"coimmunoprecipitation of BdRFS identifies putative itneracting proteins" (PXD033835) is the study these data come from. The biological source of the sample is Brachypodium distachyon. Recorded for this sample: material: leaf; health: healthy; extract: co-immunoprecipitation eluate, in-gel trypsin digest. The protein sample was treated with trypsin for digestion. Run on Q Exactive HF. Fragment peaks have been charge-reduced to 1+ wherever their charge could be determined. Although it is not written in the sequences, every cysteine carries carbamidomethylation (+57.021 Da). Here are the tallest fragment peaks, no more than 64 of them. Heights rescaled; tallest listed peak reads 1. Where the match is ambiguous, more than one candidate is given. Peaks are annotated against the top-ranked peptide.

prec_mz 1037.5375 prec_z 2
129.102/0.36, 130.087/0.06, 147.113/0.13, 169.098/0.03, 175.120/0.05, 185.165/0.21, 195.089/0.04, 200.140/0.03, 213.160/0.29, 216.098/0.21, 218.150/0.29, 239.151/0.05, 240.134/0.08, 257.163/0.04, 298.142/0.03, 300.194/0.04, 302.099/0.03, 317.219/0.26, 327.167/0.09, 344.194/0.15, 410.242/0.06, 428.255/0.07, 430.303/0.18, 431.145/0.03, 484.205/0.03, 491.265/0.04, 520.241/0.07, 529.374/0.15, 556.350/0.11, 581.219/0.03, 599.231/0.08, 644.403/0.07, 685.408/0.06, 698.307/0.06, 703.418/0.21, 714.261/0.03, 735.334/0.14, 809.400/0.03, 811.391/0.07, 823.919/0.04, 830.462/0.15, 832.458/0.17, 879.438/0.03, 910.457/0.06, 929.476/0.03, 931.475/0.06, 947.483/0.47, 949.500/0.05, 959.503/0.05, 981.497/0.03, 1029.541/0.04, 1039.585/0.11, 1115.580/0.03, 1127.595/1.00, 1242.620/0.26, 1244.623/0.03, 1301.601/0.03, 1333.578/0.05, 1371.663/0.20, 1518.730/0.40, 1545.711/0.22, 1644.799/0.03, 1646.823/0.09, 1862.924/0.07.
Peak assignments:
147.113  y1
218.150  y2
317.219  y3
430.303  y4
529.374  y5
644.403  y6
830.462  y8
959.503  y9
1127.595  y11
1242.620  y12
1371.663  y13
1518.730  y14
1646.823  y15
823.919  y15++
931.475  y17++
213.160  b2
300.194  b3
428.255  b4
556.350  b5
703.418  b6
832.458  b7
947.483  b8
1115.580  b10
1244.623  b11
1545.711  b14
1644.799  b15
879.438  b16++
129.102  y1-H2O
130.087  y1-NH3
200.140  y2-H2O
410.242  b4-H2O
685.408  b6-H2O
929.476  b8-H2O
185.165  a2
169.098  internal PA
216.098  internal SQ
257.163  internal QK
298.142  internal PAE
302.099  internal GED
344.194  internal SQK
431.145  internal EGED
484.205  internal PAEGE
491.265  internal SQKF
520.241  internal KFED
599.231  internal PAEGED
Call: LVSQKFEDPAEGEDVLVAK 99%
Modified residues: none